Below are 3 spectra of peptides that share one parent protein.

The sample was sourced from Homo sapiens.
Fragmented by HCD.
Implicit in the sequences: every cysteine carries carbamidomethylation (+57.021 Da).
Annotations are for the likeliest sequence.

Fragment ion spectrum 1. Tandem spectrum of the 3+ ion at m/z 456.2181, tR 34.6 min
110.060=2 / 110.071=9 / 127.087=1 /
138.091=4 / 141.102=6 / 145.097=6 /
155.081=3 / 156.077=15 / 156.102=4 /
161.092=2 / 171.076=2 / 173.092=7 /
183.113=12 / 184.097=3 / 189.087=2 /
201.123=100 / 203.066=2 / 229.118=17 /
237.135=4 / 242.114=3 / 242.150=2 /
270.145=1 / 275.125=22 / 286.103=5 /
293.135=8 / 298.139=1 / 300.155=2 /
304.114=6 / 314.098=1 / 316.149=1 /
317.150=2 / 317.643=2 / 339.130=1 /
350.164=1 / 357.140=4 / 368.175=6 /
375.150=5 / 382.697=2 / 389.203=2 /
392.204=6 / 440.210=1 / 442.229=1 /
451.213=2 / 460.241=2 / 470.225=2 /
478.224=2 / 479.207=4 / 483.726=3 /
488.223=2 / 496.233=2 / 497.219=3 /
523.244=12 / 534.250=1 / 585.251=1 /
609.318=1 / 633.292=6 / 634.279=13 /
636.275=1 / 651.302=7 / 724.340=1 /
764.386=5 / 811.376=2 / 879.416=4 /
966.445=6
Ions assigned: 156.077 y1 +H, 293.135 y2 +H, 392.204 y3 +V, 523.244 y4 +M, 651.302 y5 +Q, 764.386 y6 +I, 382.697 y6^2, 879.416 y7 +D, 440.210 y7^2, 966.445 y8 +S, 483.726 y8^2, 534.250 y9^2 +T, 229.118 b2 +DL, 300.155 b3 +A, 275.125 y2-H2O, 634.279 y5-NH3, 317.643 y5-NH3^2, 470.225 b5-H2O, 585.251 b6-H2O, 201.123 a2, 145.097 internal-AT-CO, 155.081 internal-AT-H2O, 161.092 internal-TS-CO, 171.076 internal-TS-H2O, 173.092 internal-AT, 189.087 internal-TS, 203.066 internal-SD, 237.135 internal-VH, 242.150 internal-IQ, 286.103 internal-TSD-H2O, 298.139 internal-SDI-H2O, 304.114 internal-TSD, 316.149 internal-SDI, 368.175 internal-MVH, 375.150 internal-ATSD, 496.233 internal-QMVH, 110.071 immonium H
Potential peptides: {"DLATSDIQMVHH": 0.99}

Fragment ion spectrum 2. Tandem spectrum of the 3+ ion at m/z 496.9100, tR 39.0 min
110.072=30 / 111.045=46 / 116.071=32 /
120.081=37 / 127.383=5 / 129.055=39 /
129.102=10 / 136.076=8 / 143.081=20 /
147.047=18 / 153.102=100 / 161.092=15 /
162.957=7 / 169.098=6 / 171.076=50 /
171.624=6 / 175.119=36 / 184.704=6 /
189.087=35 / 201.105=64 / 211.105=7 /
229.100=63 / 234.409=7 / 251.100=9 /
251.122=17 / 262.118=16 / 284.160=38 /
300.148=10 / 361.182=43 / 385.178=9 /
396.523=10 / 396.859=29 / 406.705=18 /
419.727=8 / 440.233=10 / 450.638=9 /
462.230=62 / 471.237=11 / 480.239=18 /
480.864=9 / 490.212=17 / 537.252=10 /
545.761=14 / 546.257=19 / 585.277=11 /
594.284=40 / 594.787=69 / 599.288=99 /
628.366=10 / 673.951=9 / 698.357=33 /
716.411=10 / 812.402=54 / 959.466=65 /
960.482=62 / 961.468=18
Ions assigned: 175.119 y1 +R, 361.182 y3 +GE, 462.230 y4 +T, 599.288 y5 +H, 300.148 y5^2, 698.357 y6 +V, 812.402 y7 +N, 406.705 y7^2, 959.466 y8 +F, 480.239 y8^2, 545.761 y9^2 +M, 594.284 y10^2 +P, 396.523 y10^3, 189.087 b2 +ST, 471.237 y8-H2O^2, 537.252 y9-NH3^2, 585.277 y10-H2O^2, 171.076 b2-H2O, 284.160 b3-H2O, 161.092 a2, 201.105 internal-PM-CO, 229.100 internal-PM, 262.118 internal-FN, 490.212 internal-PMFN, 110.072 immonium H, 120.081 immonium F
Potential peptides: {"STLPMFNVHTGER": 0.90}

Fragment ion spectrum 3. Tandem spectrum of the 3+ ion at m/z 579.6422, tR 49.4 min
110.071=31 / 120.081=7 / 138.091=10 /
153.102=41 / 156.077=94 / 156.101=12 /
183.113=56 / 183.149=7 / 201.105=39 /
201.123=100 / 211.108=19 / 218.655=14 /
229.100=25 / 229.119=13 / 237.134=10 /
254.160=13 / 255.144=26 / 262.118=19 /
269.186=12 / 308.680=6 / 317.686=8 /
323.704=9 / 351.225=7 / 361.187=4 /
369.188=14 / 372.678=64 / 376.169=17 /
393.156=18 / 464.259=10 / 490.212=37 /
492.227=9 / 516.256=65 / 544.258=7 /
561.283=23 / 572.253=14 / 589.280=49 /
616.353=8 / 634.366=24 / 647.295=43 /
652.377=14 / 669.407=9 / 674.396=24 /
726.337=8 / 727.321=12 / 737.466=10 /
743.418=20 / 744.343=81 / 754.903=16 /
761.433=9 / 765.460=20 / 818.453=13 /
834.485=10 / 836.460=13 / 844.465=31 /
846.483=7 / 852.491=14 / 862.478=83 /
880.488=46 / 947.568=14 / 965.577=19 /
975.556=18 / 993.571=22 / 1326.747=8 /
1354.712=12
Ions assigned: 156.077 y1 +H, 255.144 y2 +V, 369.188 y3 +N, 516.256 y4 +F, 647.295 y5 +M, 744.343 y6 +P, 372.678 y6^2, 754.903 y13^2, 229.119 b2 +EV, 880.488 b8, 993.571 b9 +L, 237.134 y2-H2O, 727.321 y6-NH3, 211.108 b2-H2O, 464.259 b4-H2O, 674.396 b6-H2O, 761.433 b7-H2O, 862.478 b8-H2O, 975.556 b9-H2O, 201.123 a2, 852.491 a8, 965.577 a9, 201.105 internal-PM-CO, 229.100 internal-PM, 254.160 internal-PR, 262.118 internal-FN, 361.187 internal-FNV, 376.169 internal-PMF, 393.156 internal-MFN, 490.212 internal-PMFN, 492.227 internal-MFNV, 589.280 internal-PMFNV, 652.377 internal-PRPLST, 110.071 immonium H, 120.081 immonium F
Potential peptides: {"EVPRPLSTLPMFNVH": 0.99}

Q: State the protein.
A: Alpha-sarcoglycan (SGCA, Q16586).

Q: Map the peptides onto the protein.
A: DLATSDIQMVHH (323-334), EVPRPLSTLPMFNVH (352-366), STLPMFNVHTGER (358-370).

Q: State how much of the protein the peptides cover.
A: 31 of 387 residues; coverage 8%.